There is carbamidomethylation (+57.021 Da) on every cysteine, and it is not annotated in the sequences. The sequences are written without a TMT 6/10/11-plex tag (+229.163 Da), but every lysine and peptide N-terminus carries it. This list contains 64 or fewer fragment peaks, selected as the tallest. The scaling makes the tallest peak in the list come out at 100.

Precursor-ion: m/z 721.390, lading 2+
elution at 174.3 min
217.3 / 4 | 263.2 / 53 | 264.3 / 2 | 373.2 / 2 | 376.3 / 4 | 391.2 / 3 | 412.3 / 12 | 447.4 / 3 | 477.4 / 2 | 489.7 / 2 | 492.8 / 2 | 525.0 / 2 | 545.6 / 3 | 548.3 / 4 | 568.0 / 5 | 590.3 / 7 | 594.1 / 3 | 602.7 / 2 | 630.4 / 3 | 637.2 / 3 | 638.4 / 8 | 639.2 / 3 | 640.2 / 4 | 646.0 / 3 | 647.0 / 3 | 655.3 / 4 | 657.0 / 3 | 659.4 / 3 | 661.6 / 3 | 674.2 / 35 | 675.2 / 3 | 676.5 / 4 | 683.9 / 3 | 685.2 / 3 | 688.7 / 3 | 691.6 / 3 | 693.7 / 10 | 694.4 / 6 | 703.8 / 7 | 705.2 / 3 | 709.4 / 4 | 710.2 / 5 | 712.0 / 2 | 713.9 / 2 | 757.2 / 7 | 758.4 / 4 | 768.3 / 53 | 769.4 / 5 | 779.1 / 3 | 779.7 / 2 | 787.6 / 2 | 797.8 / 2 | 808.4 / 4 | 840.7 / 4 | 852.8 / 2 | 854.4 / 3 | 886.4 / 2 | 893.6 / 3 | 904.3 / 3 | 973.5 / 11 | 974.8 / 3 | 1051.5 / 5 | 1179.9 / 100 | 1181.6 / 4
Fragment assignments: 263.2 -> y2; 373.2 -> y3-H2O; 391.2 -> y3; 655.3 -> b3; 674.2 -> y5; 675.2 -> y5 M+1; 768.3 -> b4; 769.4 -> b4 M+1; 1051.5 -> b6
Ranking:
#1 VYYIPWQPF (0.95)
Backbone bonds with an ion: 4 of 8
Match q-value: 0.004
Cleavage: one end was not made by the enzyme

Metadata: The sample is from Paratrimastix pyriformis. Experimental condition: material: cells; tmt channels: differential centrifugation subcellular fractions (LOPIT). The enzyme used for digestion was trypsin. Measured on Orbitrap Fusion (CID). Expect fragment mass errors of up to 0.5 m/z.